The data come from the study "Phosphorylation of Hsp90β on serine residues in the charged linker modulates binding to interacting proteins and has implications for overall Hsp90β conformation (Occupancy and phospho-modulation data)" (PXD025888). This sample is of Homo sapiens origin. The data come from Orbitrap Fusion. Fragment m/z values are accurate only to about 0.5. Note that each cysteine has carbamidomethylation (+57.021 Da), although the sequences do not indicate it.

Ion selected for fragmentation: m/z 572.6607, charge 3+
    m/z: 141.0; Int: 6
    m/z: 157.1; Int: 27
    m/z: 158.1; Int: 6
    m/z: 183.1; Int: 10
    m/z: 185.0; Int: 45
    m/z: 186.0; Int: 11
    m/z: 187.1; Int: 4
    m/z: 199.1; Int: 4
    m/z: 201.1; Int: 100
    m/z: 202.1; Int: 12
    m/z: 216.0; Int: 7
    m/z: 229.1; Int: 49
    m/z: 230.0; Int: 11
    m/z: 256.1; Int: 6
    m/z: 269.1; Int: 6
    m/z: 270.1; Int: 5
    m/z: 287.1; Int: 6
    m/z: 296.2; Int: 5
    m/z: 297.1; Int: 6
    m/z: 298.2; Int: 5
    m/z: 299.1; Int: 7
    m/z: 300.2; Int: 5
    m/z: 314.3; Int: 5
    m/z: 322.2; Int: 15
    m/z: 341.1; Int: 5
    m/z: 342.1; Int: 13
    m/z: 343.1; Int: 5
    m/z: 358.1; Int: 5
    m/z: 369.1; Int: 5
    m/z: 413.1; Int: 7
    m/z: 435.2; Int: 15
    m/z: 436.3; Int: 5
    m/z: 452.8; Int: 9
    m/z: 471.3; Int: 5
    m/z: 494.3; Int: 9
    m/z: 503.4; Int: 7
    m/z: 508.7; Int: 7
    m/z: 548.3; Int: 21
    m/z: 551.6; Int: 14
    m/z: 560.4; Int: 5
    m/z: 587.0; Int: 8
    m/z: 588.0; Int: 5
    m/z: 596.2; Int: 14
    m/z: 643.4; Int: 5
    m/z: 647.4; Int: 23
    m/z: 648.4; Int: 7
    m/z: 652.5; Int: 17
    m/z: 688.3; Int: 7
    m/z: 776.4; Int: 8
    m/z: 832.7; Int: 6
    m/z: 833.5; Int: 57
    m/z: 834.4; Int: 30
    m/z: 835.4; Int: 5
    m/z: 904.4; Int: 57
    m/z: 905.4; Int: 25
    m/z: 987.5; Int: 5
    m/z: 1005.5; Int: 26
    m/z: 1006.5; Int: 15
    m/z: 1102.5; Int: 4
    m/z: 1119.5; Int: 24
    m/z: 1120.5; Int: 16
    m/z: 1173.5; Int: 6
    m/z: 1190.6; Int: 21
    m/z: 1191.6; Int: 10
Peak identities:
y1 +R[Label:13C(6)15N(4)]	185.0
y2 +H	322.2
y3 +L	435.2
y4 +L	548.3
y5 +V	647.4
y6 +E	776.4
y7 +G	833.5
y8 +A	904.4
y8^2	452.8
y9 +T	1005.5
y9^2	503.4
y10 +N	1119.5
y10^2	560.4
y11 +A	1190.6
y11^2	596.2
y12^2 +L	652.5
b2 +DL	229.1
b3 +I	342.1
b4 +A	413.1
y9-H2O	987.5
y9-H2O^2	494.3
y10-NH3	1102.5
y12-H2O^2	643.4
a2	201.1
y3 M+1	436.3
y5 M+1	648.4
y7 M+1	834.4
y8 M+1	905.4
y9 M+1	1006.5
y10 M+1	1120.5
y11 M+1	1191.6
Plausible peptides:
  DLIALANTAGEVLLHR[Label:13C(6)15N(4)], probability 99%
Mods: a heavy SILAC label on R16
Formula: C69[13C]6H128N18[15N]4O23
Explained intensity: 74%
Cleavages seen: 14 of 15
Source protein: Anaphase-promoting complex subunit 4 (ANAPC4, Q9UJX5)
Taxon: Homo sapiens
Measured neutral mass: 1714.960 Da
Order not shown by the fragments: D1-L2